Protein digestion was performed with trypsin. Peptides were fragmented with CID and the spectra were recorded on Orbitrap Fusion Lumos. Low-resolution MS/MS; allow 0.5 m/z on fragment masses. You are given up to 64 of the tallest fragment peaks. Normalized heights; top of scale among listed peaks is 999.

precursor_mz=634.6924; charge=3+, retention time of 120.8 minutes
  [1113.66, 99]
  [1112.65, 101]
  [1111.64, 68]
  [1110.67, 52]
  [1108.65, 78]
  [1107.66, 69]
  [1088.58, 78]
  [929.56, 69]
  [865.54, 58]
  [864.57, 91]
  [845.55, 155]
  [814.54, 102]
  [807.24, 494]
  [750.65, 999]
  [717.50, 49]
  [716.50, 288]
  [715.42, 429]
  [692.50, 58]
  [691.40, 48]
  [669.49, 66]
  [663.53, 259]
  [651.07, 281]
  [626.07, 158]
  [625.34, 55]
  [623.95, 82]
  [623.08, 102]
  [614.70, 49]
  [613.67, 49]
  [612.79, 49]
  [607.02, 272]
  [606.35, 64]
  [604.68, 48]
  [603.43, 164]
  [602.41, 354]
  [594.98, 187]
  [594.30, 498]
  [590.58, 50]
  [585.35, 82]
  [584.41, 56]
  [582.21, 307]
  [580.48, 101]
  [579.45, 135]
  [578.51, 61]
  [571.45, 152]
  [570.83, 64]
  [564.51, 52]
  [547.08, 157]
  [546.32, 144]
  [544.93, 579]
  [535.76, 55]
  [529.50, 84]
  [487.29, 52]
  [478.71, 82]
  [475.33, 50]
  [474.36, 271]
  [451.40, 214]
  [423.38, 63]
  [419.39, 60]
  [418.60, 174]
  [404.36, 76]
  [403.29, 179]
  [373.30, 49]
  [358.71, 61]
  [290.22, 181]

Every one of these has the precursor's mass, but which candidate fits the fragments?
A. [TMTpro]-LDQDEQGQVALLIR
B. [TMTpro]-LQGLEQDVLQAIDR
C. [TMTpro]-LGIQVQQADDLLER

B. Ion matches (b and y): 2 for A, 14 for B and 4 for C.

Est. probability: 0.99
Matched peaks: 290.22 y2; 403.29 y3; 474.36 y4; 602.41 y5; 715.42 y6; 814.54 y7; 929.56 y8; 529.50 y9^2+; 546.32 b2; 845.55 b5; 1088.58 b7; 544.93 b7^2+; 651.07 b9^2+; 750.65 b11^2+; 807.24 b12^2+; 864.57 b13^2+; 584.41 y5-H2O; 594.30 b8^2+ or y10^2+; 475.33 y4 isotope